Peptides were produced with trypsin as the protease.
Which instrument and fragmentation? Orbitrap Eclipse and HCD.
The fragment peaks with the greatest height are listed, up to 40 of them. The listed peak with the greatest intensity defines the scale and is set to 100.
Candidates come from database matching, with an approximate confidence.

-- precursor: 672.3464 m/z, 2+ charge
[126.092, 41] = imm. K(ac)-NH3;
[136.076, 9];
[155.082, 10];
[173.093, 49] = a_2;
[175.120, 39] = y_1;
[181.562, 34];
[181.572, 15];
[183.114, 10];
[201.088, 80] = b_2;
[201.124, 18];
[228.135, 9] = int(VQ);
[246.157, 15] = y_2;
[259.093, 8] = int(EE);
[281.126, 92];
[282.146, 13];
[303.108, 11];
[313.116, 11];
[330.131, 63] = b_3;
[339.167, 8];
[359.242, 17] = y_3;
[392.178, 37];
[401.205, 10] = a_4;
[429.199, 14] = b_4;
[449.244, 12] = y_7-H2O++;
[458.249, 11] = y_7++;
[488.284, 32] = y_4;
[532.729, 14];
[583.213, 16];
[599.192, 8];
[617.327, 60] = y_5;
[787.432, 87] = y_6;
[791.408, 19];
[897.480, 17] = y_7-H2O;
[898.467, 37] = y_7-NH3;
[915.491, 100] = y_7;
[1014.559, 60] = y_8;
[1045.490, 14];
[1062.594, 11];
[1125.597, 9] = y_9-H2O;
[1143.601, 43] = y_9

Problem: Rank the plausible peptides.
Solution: AEEVQK[Acetyl]EELAR
Confidence in the match: 0.99